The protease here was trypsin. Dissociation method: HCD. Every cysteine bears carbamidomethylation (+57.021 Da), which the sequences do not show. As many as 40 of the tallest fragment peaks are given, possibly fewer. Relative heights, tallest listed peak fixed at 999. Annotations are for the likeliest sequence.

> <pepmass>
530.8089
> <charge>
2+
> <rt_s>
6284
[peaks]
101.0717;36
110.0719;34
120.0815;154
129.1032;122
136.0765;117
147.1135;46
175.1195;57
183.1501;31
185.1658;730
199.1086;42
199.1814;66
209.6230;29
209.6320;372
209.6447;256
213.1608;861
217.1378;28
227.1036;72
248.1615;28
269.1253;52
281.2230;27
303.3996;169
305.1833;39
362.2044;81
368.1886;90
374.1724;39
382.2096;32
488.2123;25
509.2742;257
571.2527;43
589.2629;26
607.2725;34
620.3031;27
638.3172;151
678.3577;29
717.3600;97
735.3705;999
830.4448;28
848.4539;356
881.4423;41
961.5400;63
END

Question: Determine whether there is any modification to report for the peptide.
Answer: Nope.

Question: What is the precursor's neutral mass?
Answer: First m/z − 1.00728, then × 2: 1059.603 Da.

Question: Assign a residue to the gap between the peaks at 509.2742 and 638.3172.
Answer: A difference of 129.0430 is observed; it matches glutamate (E), residue mass 129.0426.

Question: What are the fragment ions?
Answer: {"immonium F": 120.0815, "y1-18": 129.1032, "y1": 147.1135, "a2": 185.1658, "int. PE-28": 199.1086, "b2": 213.1608, "int. PE": 227.1036, "y2": 248.1615, "y3": 305.1833, "y4": 362.2044, "y7(2+)": 368.1886, "int. PEF": 374.1724, "int. PEFGG": 488.2123, "y5": 509.2742, "int. PEFGGT": 589.2629, "y6-18": 620.3031, "y6": 638.3172, "y7-18": 717.3600, "y7": 735.3705, "y8-18": 830.4448, "y8": 848.4539, "y9": 961.5400}

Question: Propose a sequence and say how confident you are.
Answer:
  VLLPEFGGTK (confident, 99%)

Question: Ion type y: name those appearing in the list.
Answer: y1, y2, y3, y4, y5, y6, y7, y8 and y9.

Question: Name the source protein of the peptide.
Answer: 10 kDa heat shock protein, mitochondrial (Dmel\CG11267, Q9VU35), residues 71 to 80.

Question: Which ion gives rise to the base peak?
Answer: Peak m/z 735.3705 -> y7: the last 7 residues (PEFGGTK), charge 1+.